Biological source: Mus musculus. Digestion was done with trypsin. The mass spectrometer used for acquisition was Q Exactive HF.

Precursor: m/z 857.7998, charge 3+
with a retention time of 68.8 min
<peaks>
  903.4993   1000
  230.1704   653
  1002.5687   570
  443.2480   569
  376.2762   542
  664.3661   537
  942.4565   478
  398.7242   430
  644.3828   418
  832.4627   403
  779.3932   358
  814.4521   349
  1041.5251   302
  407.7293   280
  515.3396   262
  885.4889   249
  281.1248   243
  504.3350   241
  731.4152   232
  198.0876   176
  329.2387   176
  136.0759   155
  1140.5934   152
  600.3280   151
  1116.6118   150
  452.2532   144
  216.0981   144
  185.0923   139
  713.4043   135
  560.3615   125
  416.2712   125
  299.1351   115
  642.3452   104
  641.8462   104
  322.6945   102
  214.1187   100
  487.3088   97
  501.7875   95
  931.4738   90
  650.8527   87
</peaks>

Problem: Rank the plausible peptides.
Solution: (+229.16)-VSVESTAVNTTLVVYDC(+57.02)QK(+229.16) (confidence 0.99)

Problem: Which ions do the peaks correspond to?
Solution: y1 = 376.28, y2 = 504.34, y3 = 664.37, y4 = 779.39, y5 = 942.46, y6 = 1041.53, y7 = 1140.59, b1 = 329.24, b2 = 416.27, b3 = 515.34, b4 = 644.38, b5 = 731.42, b6 = 832.46, b7 = 903.50, b8 = 1002.57, b9 = 1116.61, y2-NH3 = 487.31, b5-H2O = 713.40, b6-H2O = 814.45, b7-H2O = 885.49, internal NT-H2O = 198.09, internal VN = 214.12, internal NT = 216.10, immonium Y = 136.08, intact tag = 230.17

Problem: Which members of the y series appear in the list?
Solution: y1, y2, y3, y4, y5, y6 and y7.

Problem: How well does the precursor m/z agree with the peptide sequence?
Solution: With a calculated m/z of 857.7962, the error comes to +4.2 ppm.

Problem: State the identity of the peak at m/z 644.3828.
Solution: Identity of m/z 644.3828: b4 - the first 4 residues (VSVE), charge 1+.

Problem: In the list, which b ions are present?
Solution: b1, b2, b3, b4, b5, b6, b7, b8 and b9.